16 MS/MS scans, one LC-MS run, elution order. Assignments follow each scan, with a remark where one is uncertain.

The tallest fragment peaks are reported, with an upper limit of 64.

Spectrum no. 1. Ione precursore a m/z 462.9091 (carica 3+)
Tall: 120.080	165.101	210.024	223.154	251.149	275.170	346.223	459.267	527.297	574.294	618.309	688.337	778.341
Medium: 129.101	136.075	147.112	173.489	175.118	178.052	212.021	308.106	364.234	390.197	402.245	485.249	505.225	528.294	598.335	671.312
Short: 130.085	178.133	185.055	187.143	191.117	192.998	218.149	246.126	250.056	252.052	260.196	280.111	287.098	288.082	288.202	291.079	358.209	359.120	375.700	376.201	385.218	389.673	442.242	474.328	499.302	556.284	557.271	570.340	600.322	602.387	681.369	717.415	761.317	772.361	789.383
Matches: {"HILYATNN[+0.9840]GNIR": "99%"}
Mods: deamidation on N8
Molecular formula: C60H95N19O19
Backbone bonds with an ion: 10 of 11
Protein: Nitric oxide synthase, inducible (Nos2, P29477)
Taxon: Mus musculus
Order not fixed by the main ion series: H1-I2
What each peak is: y(4) (459.267), y(5) (574.294), a(2) (223.154), b(2) (251.149), y(6) (688.337), b(3)-H2O (346.223), b(4) (527.297), b(3) (364.234), y(1) (175.118), y(6)-NH3 (671.312), immonium Y (136.075), b(5) (598.335), y(3) (402.245), y(5)-NH3 (557.271), a(4) (499.302), y(2) (288.202), a(5) (570.340), b(6)-H2O (681.369), y(3)-NH3 (385.218), y(7)-NH3 (772.361), y(4)-NH3 (442.242), NN[+0.9840]G internal (287.098), y(7) (789.383)

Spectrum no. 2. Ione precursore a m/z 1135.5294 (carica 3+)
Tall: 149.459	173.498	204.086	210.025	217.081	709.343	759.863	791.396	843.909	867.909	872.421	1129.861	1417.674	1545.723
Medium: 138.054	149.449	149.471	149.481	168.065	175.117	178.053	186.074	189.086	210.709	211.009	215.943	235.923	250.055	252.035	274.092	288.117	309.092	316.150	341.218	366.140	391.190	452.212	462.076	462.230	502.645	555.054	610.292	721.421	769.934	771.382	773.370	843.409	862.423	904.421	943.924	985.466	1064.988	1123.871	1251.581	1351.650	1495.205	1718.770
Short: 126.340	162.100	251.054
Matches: {"SEVTGETSLEKN[+0.9840]GQEAGPATPTSTTSHMLASER": "90%"}
Mods: deamidation on N12
Molecular formula: C138H226N40O58S
Backbone bonds with an ion: 13 of 32
Order not fixed by the main ion series: S1-E2, T4-L9, E10-N12, G13-A16, P18-A19, P21-T22, S23-S26, H27-L29, S31-E32
What each peak is: y(13)^2+ (709.343), y(13) (1417.674), b(2) (217.081), y(16)^2+ (843.909), precursor-NH3^3+ (1129.861), y(14)^2+ (759.863), y(17)^2+ (872.421), b(3) (316.150), y(21)^2+ (1064.988), a(2) (189.086), y(3) (391.190), y(4) (462.230), b(17) (1718.770), y(7) (843.409), b(9) (904.421), b(20)-H2O^2+ (985.466), y(11)^2+ (610.292), b(19)^2+ (943.924), TGE internal (288.117), y(1) (175.117)

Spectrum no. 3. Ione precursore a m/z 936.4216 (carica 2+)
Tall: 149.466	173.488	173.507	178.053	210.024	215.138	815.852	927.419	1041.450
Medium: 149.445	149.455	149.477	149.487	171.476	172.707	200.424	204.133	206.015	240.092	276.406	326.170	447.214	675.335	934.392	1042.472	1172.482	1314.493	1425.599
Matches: {"EITENLMATGDLDQDGK and a sodium ion in place of a proton (+21.982 Da), position not fixed by the fragments": "40%"}
What each peak is: precursor-H2O^2+ (927.419), y(10) (1041.450), a(2) (215.138), b(10)-H2O (1042.472), b(13) (1425.599), y(11) (1172.482), y(2) (204.133), y(4) (447.214), b(3)-H2O (326.170), y(6) (675.335)

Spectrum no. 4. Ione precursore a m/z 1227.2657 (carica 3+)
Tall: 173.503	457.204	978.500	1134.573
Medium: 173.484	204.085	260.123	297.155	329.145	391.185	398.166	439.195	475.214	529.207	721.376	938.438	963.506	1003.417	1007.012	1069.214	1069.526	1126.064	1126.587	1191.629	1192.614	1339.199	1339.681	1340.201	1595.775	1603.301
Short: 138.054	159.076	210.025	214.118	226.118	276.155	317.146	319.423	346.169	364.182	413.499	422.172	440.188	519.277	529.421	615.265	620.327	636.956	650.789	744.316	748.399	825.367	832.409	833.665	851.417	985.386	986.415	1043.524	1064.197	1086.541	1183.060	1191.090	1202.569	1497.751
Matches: {"TGTSQPN[+0.9840]GQMPQAIPSAGPPLQEAQTQIETTKDEK": "90%"}
Mods: deamidation on N7
Molecular formula: C154H251N43O59S
Backbone bonds with an ion: 15 of 34
Protein: Amyloid beta A4 precursor protein-binding family B member 1-interacting protein (Apbb1ip, Q8R5A3)
Taxon: Mus musculus
Order not fixed by the main ion series: T1-G2, S4-Q5, P6-G8, Q9-M10, P11-I14, P15-A17, P19-Q25, T26-Q27, I28-E29, E34-K35
What each peak is: y(21)^2+ (1134.573), y(17)^2+ (978.500), b(5)-H2O (457.204), b(5) (475.214), b(10) (1003.417), y(18)^2+ (1007.012), y(21)-NH3^2+ (1126.064), PQA internal (297.155), QPN[+0.9840]G internal (398.166), PN[+0.9840]GQM internal (529.207), y(10) (1192.614), b(3) (260.123), y(30)^2+ (1603.301), y(6) (721.376), y(25)^2+ (1339.199), b(4)-H2O (329.145), y(8) (963.506), y(3) (391.185), y(4) (519.277), y(5) (620.327), QP internal (226.118), b(8) (744.316), b(2) (159.076), y(2) (276.155), TSQ internal (317.146), y(7)-H2O (832.409)

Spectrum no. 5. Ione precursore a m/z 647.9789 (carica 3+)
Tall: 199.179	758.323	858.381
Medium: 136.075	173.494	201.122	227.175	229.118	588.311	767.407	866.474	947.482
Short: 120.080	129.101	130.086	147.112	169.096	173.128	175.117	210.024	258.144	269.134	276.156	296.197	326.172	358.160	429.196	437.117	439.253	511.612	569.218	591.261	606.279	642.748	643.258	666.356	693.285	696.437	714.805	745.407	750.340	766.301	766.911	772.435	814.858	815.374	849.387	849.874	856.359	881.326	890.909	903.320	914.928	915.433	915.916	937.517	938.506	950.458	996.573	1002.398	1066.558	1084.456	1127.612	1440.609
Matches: {"LISLSAQNLVDC[+57.0215]SNEEK plus a sodium ion in place of a proton (+21.982 Da), site not determined": "90%"}
Protein: Cathepsin S (Ctss, O70370)
Taxon: Mus musculus
What each peak is: y(15)^2+ (858.381), a(2) (199.179), y(13)^2+ (758.323), IS internal (201.122), b(2) (227.175), IS-CO internal (173.128), y(15)-NH3^2+ (849.874), y(14)^2+ (814.858), y(6) (766.301), y(16)^2+ iso1 (915.433), y(15)-H2O^2+ (849.387), y(1) (147.112), y(1)-H2O (129.101), y(2)-H2O (258.144), y(16)^2+ (914.928), y(12)^2+ (714.805), y(2) (276.156), y(7) (903.320), y(1)-NH3 (130.086), b(3)-H2O (296.197), y(8) (1002.398), y(5) (606.279)

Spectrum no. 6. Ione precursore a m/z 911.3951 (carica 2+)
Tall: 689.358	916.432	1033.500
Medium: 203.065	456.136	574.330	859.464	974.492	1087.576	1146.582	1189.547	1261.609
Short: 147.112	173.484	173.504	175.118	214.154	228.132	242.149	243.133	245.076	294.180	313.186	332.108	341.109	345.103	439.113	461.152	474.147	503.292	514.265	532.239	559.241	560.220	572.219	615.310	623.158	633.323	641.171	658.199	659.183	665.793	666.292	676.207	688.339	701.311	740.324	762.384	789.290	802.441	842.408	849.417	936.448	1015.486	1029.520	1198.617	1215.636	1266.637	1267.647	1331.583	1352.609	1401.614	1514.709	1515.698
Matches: {"SDEN[+0.9840]NDLPSSFTGYFK": "70%", "SDENN[+0.9840]DLPSSFTGYFK": "30%"}
The doubt is over which residue is modified.
Protein: Interferon-inducible GTPase 1 (Iigp1, Q9QZ85)
Taxon: Mus musculus
What each peak is, taking the likeliest candidate: y(9) (1033.500), b(2) (203.065), y(10) (1146.582), y(11) (1261.609), N[+0.9840]ND internal (345.103), b(3) (332.108), y(5) (615.310), y(4) (514.265), y(2) (294.180), y(7) (849.417), y(8) (936.448), b(6)-H2O (658.199), y(12)^2+ (688.339), y(6) (762.384), b(6) (676.207), DEN[+0.9840]N internal (474.147), y(1) (147.112), y(9)-H2O (1015.486), b(7) (789.290), b(6)-NH3 (659.183)

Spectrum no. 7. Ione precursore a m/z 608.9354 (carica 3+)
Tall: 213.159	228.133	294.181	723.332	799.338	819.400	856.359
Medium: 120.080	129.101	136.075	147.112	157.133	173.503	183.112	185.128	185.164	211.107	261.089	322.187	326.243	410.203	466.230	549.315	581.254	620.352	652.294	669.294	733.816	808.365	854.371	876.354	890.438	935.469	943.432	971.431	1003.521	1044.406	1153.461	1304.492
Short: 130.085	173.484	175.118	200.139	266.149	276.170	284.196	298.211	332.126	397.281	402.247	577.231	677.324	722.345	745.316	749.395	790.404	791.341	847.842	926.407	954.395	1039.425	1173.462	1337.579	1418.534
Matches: no reliable match

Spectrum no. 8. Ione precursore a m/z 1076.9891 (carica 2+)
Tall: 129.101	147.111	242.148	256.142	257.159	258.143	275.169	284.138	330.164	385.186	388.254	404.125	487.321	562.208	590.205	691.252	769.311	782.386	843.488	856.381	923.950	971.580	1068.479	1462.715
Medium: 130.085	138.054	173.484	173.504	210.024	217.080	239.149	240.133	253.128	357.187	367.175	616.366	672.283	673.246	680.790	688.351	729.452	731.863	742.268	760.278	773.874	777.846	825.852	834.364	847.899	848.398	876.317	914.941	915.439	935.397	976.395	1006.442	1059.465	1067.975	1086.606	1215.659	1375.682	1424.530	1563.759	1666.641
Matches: {"C[+39.9949]YPWTSC[+57.0215]EDKNLEVLQK": "75%"}
What each peak is: y(3) (388.254), b(3) (404.125), y(15)^2+ (923.950), y(2)-NH3 (258.143), y(4) (487.321), y(2) (275.169), a(4) (562.208), y(13)^2+ (782.386), b(5) (691.252), PW internal (284.138), y(2)-H2O (257.159), b(4) (590.205), precursor-NH3^2+ (1068.479), y(12) (1462.715), PW-CO internal (256.142), y(1) (147.111), b(12)^2+ (769.311), PWT internal (385.186), y(1)-H2O (129.101), y(8) (971.580), LQ internal (242.148), y(7) (843.488), b(6)-H2O (760.278), y(5) (616.366), y(12)^2+ (731.863), y(15)-NH3^2+ (915.439), PWT-H2O internal (367.175), b(11) (1424.530), y(9) (1086.606), y(13) (1563.759), b(13) (1666.641), y(11) (1375.682), y(1)-NH3 (130.085), precursor-H2O^2+ (1067.975), b(5)-H2O (673.246), y(6) (729.452), y(10) (1215.659), y(15)-H2O^2+ (914.941), y(11)^2+ (688.351), y(13)-NH3^2+ (773.874)

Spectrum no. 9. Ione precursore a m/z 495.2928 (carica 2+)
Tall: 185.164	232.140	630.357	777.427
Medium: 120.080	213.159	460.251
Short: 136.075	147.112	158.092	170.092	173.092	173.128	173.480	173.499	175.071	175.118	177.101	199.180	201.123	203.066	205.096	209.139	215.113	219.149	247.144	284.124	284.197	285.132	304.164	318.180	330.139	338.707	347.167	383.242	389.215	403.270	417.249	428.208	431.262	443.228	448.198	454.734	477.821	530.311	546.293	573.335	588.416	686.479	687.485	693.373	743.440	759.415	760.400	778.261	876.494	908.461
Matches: {"LVFGLLN[+0.9840]GR": "99%"}
Mods: deamidation on N7
Molecular formula: C46H76N12O12
Backbone bonds with an ion: 8 of 8
Order not fixed by the main ion series: none
What each peak is: y(7) (777.427), a(2) (185.164), y(6) (630.357), y(2) (232.140), b(2) (213.159), immonium F (120.080), y(4) (460.251), y(5) (573.335), y(3) (347.167), FGL internal (318.180), y(8) (876.494), FG internal (205.096), VF-CO internal (219.149), y(1) (175.118), y(7)-NH3 (760.400), y(7)^2+ (389.215), y(2)-NH3 (215.113), FG-CO internal (177.101), y(3)-NH3 (330.139), GLL internal (284.197), VF internal (247.144), FGLL internal (431.262), y(1)-NH3 (158.092), VFG internal (304.164), y(4)-NH3 (443.228), b(4) (417.249)

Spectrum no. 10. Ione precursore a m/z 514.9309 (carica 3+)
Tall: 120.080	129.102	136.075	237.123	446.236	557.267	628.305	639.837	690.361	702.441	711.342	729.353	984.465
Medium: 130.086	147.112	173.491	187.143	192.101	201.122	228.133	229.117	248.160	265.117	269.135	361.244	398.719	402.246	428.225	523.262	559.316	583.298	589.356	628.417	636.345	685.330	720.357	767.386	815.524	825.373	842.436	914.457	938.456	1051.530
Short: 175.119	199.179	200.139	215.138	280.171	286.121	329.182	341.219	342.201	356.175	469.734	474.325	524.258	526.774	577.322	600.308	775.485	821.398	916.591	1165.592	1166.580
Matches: {"YTLNILEDIGGGQK and a sodium ion in place of a proton (+21.982 Da), position not fixed by the fragments": "90%"}
Protein: Plastin-2 (Lcp1, Q61233)
Taxon: Mus musculus
What each peak is: immonium Y (136.075), y(5) (446.236), y(13)^2+ (690.361), b(8) (984.465), y(12)^2+ (639.837), y(1)-H2O (129.102), a(2) (237.123), y(9) (938.456), IGG internal (228.133), y(1) (147.112), y(8) (825.373), y(11)^2+ (583.298), y(6) (559.316), y(10) (1051.530), y(1)-NH3 (130.086), b(2) (265.117), y(11) (1165.592), LNI internal (341.219), TLN internal (329.182), y(9)^2+ (469.734)

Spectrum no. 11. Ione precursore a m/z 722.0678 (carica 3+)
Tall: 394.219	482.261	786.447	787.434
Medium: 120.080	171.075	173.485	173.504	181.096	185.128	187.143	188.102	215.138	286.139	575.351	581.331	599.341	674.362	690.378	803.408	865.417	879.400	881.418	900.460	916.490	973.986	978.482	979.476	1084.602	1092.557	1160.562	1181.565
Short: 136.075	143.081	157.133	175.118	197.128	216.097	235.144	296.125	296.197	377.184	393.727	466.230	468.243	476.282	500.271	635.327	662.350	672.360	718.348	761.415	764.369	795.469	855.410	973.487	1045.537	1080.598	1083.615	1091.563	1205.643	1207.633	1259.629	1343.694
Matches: {"TLLGDVPVVADPTVPN[+0.9840]VTVTR": "99%"}
Mods: deamidation on N16
Molecular formula: C96H162N24O32
Backbone bonds with an ion: 10 of 20
Protein: Rho GDP-dissociation inhibitor 2 (Arhgdib, Q61599)
Taxon: Mus musculus
Order not fixed by the main ion series: T1-L2, L3-D5, P7-V8, V9-D11, P12-V14, T18-T20
What each peak is: y(7) (787.434), y(7)^2+ (394.219), b(5)-H2O (482.261), y(5) (575.351), y(10) (1084.602), y(6) (690.378), a(2) (187.143), b(2) (215.138), b(6) (599.341), b(6)-H2O (581.331), LGD internal (286.139), b(2)-H2O (197.128), y(4) (476.282), b(8) (795.469), y(1) (175.118), VPV internal (296.197), b(11) (1080.598), y(6)-H2O (672.360), b(5) (500.271)

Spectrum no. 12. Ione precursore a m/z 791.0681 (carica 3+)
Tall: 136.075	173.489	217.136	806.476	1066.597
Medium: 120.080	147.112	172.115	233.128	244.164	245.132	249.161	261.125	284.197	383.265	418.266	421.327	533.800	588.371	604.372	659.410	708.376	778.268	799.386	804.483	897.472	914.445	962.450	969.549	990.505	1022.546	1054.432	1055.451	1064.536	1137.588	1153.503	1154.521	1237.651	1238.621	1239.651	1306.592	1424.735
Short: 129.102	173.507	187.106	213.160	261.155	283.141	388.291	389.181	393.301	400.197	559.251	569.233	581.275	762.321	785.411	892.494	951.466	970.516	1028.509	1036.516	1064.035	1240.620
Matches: {"MLGGNDFLVSVTN[+0.9840]SMTVSELKK": "90%"}
Mods: deamidation on N13
Molecular formula: C102H171N25O35S2
Backbone bonds with an ion: 10 of 21
Protein: Ubiquitin-like protein ISG15 (Isg15, Q64339)
Taxon: Mus musculus
Order not fixed by the main ion series: M1-L2, G3-D6, F7-V9, S10-V11, S14-M15, T16-V17, S18-E19, L20-K21
What each peak is: a(2) (217.136), y(13) (1424.735), b(2) (245.132), y(20)^2+ iso1 (1064.536), y(11) (1238.621), y(1) (147.112), y(5) (604.372), y(10) (1137.588), y(7) (804.483), y(9) (1022.546), immonium F (120.080), y(20)^2+ (1064.035), y(16)^2+ (892.494), y(3) (388.291), y(1)-H2O (129.102)

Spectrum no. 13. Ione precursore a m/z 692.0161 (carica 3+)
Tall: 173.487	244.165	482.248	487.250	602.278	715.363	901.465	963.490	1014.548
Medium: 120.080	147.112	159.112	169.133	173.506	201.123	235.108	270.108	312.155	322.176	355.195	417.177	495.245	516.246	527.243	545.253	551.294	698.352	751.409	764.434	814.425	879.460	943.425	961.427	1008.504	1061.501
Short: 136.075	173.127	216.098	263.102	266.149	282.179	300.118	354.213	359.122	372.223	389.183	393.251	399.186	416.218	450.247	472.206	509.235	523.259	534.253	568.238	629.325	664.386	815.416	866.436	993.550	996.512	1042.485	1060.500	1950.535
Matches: {"ESLSQPGDFVLSVLN[+0.9840]DQPK": "99%"}
Mods: deamidation on N15
Molecular formula: C91H144N22O33
Backbone bonds with an ion: 11 of 18
Protein: Tyrosine-protein phosphatase non-receptor type 6 (Ptpn6, P29351)
Taxon: Mus musculus
Order not fixed by the main ion series: E1-Q5, P6-F9
What each peak is: y(6) (715.363), y(5) (602.278), y(8) (901.465), y(2) (244.165), y(9) (1014.548), y(4) (487.250), PGDFV internal (516.246), immonium F (120.080), PGD internal (270.108), y(7) (814.425), y(3)-NH3 (355.195), b(5)-H2O (527.243), b(9) (961.427), PGDF internal (417.177), SL internal (201.123), DF-CO internal (235.108), b(5) (545.253), b(10) iso1 (1061.501), b(3)-H2O (312.155), b(9)-H2O (943.425), y(1) (147.112), PGDFVL internal (629.325), b(10) (1060.500), SL-CO internal (173.127), b(10)-H2O (1042.485), b(4)-H2O (399.186), DF internal (263.102), LN[+0.9840]DQ internal (472.206), y(3) (372.223), y(3)-H2O (354.213), SQ internal (216.098), N[+0.9840]DQ internal (359.122)

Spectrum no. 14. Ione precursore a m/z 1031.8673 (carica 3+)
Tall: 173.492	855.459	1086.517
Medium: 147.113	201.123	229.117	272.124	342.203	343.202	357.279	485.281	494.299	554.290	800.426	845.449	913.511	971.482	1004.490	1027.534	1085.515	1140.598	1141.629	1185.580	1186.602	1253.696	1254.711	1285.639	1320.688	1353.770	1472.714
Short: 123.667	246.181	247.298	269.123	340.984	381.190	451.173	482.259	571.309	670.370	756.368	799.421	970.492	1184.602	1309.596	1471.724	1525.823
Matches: {"N[+0.9840]IILEEGKEILVGDVGQTVDDPYTTFVK": "90%"}
Mods: deamidation on N1
Molecular formula: C139H221N31O48
Backbone bonds with an ion: 13 of 27
Protein: Cofilin-1 (Cfl1, P18760)
Taxon: Mus musculus
Order not fixed by the main ion series: N1-I2, L4-E9, V12-Q17, P22-T24, T25-F26
What each peak is: y(7) (855.459), y(9) iso1 (1086.517), a(2) (201.123), y(9) (1085.515), b(2) (229.117), b(10) (1140.598), y(11) (1285.639), VGD internal (272.124), b(9) (1027.534), b(11) (1253.696), b(3) (342.203), y(1) (147.113), y(4) (494.299), y(10) (1184.602), y(8) (970.492), y(2) (246.181)

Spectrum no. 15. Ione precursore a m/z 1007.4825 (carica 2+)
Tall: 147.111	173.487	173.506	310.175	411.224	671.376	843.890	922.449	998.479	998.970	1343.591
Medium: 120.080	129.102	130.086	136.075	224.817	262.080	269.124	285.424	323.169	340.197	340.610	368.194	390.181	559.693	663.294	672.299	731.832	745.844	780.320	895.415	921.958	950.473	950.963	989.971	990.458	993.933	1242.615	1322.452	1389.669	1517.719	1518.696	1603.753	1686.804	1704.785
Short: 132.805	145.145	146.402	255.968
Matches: {"NGPVEGAFTVFSDFLTYK plus a sodium ion in place of a proton (+21.982 Da), site not determined": "90%"}
Protein: Cathepsin B (Ctsb, P10605)
Taxon: Mus musculus
What each peak is: precursor-NH3^2+ (998.970), b(13) (1343.591), y(2) (310.175), y(3) (411.224), y(5) (671.376), precursor-H2O^2+ (998.479), y(1) (147.111), immonium F (120.080), y(16)^2+ (921.958), y(11) (1389.669), a(4) (340.197), y(1)-H2O (129.102), y(1)-NH3 (130.086), b(15) (1603.753), y(13) (1517.719), immonium Y (136.075), y(17)^2+ (950.473), b(16) (1704.785), y(10) (1242.615), b(3) (269.124), b(16)-H2O (1686.804), y(7) (895.415), b(4) (368.194)

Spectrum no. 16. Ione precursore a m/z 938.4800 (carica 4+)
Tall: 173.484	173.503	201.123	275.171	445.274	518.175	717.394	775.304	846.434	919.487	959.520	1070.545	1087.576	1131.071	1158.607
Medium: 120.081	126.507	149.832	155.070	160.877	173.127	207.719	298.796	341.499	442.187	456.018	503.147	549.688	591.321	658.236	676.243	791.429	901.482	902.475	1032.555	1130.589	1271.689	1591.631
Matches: {"SLVQTYVGAISN[+0.9840]GSLPC[+57.0215]MESAVLTLAQIENSAAVQK": "90%"}
Mods: deamidation on N12 and carbamidomethylation on C17
Molecular formula: C161H268N42O56S2
Backbone bonds with an ion: 13 of 35
Protein: Guanylate-binding protein 2 (Gbp2, Q9Z0E6)
Taxon: Mus musculus
Order not fixed by the main ion series: S1-L2, V3-V7, G8-A9, S11-L15, P16-T24, N30-A32, A33-V34, Q35-K36
What each peak is: y(8) (846.434), b(9) (919.487), b(2) (201.123), y(11) (1158.607), PC[+57.0215]ME internal (518.175), y(7) (717.394), y(10) (1087.576), y(10)-NH3 (1070.545), y(9) (959.520), y(2) (275.171), y(4) (445.274), b(7) (791.429), y(12) (1271.689), a(2) (173.127), y(21)^2+ (1130.589), PC[+57.0215]MESA internal (676.243), b(10) (1032.555), b(9)-NH3 (902.475), b(9)-H2O (901.482)

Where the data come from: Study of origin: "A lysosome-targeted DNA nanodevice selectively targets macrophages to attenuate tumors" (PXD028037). Organism(s): Mus musculus. Protein digestion was performed with trypsin. For these measurements the instrument was Orbitrap Fusion Lumos and fragmentation was done by HCD.